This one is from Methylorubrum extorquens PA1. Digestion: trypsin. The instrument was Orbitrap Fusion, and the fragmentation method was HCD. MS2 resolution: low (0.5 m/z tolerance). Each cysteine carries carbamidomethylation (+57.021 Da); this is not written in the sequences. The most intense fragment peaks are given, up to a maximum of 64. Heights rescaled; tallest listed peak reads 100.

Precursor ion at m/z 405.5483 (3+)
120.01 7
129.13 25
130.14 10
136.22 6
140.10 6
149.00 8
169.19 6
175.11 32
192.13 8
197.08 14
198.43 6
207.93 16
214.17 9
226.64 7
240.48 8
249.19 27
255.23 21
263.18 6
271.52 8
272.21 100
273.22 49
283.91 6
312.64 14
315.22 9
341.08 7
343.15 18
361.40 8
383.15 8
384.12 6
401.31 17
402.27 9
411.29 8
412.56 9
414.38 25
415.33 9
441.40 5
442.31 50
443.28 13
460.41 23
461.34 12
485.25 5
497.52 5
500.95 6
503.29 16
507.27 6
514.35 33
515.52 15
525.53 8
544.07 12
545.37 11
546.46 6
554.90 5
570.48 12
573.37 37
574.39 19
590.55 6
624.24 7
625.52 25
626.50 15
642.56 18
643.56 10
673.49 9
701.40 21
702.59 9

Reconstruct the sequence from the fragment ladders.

The precursor at m/z 405.5483 with charge 3+ has a neutral mass of 1213.623 Da.

y series read C-terminus first; origin at water plus a proton (19.018):
y1 175.11: +156.09 = R
y2 272.21: +97.10 = P
y3 401.31: +129.10 = E
y4 514.35: +113.04 = L/I
y5 642.56: +128.21 = K/Q
What remains between the final y ion and the whole peptide (MH+)? 572.07 = residues left unassigned

b ladder, read from the N-terminal end, beginning with a proton (1.007):
b2 214.17: +213.16 = a gap (could be G + R, or N + V, in either order)
b3 343.15: +128.98 = E
b4 442.31: +99.16 = V
b5 573.37: +131.06 = M
b6 701.40: +128.03 = K/Q

Partial sequence: [gap 213.16]EVM(K/Q)LEPR. Any L could be I.

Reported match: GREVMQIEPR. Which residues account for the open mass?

213.16: GR, 213.123 by calculation
Total: 1213.624 Da calculated, 1213.623 Da from the precursor.

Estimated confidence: confident
Fragment ions: 272.21 [y2], 442.31 [b4], 573.37 [b5], 514.35 [y4], 175.11 [y1], 255.23 [y2-17], 701.40 [b6], 343.15 [b3], 642.56 [y5], 401.31 [y3], 443.28 [b4 13C], 643.56 [y5 13C], 702.59 [b6 13C], 214.17 [b2], 315.22 [a3]